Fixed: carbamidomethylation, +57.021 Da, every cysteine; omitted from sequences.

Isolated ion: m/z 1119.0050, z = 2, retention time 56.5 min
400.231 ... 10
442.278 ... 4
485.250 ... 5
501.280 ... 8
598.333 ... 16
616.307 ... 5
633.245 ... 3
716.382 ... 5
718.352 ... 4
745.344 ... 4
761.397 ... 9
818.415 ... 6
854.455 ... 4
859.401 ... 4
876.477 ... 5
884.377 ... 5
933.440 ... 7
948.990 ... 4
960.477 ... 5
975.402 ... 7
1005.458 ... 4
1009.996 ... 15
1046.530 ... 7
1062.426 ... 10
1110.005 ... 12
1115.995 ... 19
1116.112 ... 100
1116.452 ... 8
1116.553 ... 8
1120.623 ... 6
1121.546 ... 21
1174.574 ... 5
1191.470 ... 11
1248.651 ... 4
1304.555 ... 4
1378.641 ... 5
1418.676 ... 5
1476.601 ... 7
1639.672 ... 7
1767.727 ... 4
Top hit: IGIWQYGDIESDDEDTGPAR
Confidence: high, 99%
Mods: none
Formula: C96H141N25O37
Calculated monoisotopic mass: 2235.9920 Da
Precursor mass error: +1.5 ppm
Share of listed intensity explained: 38%
Backbone bonds with an ion: 12 of 19
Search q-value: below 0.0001
Observed mass: 2235.995 Da
Order not shown by the fragments: I1-W4, G17-R20
Fragment assignments:
y4+	400.231
internal GIWQ	485.250
y5+	501.280
b5+	598.333
y6+	616.307
y7+	745.344
b6+	761.397
b7+	818.415
y16++	884.377
b8+	933.440
y9+	975.402
b9+	1046.530
y10+	1062.426
precursor-H2O++	1110.005
y11+	1191.470
y12+	1304.555
y14+	1476.601
y15+	1639.672
y16+	1767.727

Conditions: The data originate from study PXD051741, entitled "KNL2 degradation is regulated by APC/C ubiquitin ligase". This one is from Arabidopsis thaliana. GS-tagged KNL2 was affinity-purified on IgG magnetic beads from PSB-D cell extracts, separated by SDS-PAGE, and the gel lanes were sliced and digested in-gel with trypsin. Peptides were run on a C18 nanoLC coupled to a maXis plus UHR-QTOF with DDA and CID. Recorded for this sample: extract: IgG bead affinity purification, in-gel tryptic digest. Digested with trypsin. The instrument was maXis.